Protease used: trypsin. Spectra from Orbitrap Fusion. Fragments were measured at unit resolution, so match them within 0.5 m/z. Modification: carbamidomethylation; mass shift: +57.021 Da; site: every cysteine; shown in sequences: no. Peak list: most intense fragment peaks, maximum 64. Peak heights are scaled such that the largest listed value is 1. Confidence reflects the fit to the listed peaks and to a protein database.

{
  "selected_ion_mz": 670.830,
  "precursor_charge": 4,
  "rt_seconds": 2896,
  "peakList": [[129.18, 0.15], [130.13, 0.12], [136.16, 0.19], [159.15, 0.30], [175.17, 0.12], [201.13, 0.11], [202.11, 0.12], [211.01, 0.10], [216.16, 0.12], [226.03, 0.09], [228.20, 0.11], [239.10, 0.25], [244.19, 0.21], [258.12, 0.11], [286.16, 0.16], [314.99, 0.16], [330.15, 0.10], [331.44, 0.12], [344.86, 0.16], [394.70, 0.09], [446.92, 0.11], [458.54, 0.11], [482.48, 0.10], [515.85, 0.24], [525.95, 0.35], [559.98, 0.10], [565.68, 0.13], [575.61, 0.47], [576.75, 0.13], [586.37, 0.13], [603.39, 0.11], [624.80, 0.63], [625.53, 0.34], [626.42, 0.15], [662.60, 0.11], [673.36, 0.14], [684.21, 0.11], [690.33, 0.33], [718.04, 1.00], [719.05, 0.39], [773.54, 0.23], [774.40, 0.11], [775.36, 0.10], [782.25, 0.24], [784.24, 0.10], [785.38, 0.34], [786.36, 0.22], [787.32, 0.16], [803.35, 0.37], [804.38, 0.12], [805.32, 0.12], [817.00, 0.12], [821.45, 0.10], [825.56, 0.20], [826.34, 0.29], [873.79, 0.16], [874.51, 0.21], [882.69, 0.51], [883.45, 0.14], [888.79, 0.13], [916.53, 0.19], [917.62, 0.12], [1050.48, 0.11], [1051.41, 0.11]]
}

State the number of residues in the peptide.
Residue count: 24.

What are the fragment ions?
y1	175.17
y6 2+	344.86
y8	916.53
y11 2+	625.53
y13 2+	718.04
y14 2+	782.25
y15 2+	826.34
b2	201.13
b3	314.99
b9 2+	515.85
b16 2+	882.69
y2-NH3	286.16
Imm-W	159.15
y8 isotope	917.62

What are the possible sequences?
ISNRPAFM[Oxidation]PSEGKM[Oxidation]VSDIAGAWQR (95%)

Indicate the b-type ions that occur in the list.
b2, b3, b9 and b16.

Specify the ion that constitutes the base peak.
It is y13 2+ at m/z 718.04: the last 13 residues (GKMVSDIAGAWQR), charge 2+.